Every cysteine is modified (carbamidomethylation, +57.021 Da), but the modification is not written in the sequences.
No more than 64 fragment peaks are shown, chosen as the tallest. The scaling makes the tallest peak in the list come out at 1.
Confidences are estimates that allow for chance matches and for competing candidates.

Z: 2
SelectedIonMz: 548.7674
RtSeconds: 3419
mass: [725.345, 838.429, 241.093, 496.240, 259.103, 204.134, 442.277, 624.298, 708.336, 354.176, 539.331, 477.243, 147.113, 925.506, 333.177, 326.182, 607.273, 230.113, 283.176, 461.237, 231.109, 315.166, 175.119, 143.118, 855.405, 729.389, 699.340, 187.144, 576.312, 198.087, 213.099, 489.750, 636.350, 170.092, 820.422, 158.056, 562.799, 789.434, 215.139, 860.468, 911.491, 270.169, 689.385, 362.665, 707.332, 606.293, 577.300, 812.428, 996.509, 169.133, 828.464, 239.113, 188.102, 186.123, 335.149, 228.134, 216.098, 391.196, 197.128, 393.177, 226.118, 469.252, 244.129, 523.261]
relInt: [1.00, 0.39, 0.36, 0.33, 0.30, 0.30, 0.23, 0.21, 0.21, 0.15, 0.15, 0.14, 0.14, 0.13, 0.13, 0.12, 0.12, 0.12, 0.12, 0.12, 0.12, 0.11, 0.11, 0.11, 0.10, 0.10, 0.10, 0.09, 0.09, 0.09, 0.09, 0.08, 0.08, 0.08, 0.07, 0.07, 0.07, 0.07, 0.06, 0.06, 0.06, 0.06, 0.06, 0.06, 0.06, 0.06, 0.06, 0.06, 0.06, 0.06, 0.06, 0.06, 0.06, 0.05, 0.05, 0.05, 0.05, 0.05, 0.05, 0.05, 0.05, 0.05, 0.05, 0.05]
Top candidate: [+43.0058]-GGTLTQYEGK
Probability: 99%
Modified residues: carbamylation on the N-terminus; Share of listed intensity explained: 58%; Bonds covered: 8 of 9; Protein match: UTP--glucose-1-phosphate uridylyltransferase (UGP2, Q16851)
Fragment annotation:
y1: 147.113
b2: 158.056
y2-H2O: 186.123
int TL-CO: 187.144
int TL-H2O: 197.128
y2: 204.134
int TL: 215.139
int TQ: 230.113
a3: 231.109
b3-H2O: 241.093
b3: 259.103
y3-H2O: 315.166
y3: 333.177
b4-H2O: 354.176
int TQY: 393.177
y8-H2O++: 461.237
y9-H2O++: 489.750
y4: 496.240
y5-H2O: 606.293
y5-NH3: 607.273
y5: 624.298
y6-H2O: 707.332
y6: 725.345
y7-H2O: 820.422
y7: 838.429

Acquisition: organism=Homo sapiens. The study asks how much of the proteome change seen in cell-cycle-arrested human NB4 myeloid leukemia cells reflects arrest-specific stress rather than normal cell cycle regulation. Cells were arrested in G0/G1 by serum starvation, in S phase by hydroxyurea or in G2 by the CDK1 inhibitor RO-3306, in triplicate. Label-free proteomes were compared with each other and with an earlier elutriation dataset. Experimental condition: strain: NB4; material: cells; medium: RPMI-1640; method: label-free nanoLC-MS/MS, Q Exactive, Top10 HCD. Proteins were cut into peptides with trypsin. Fragmented by HCD.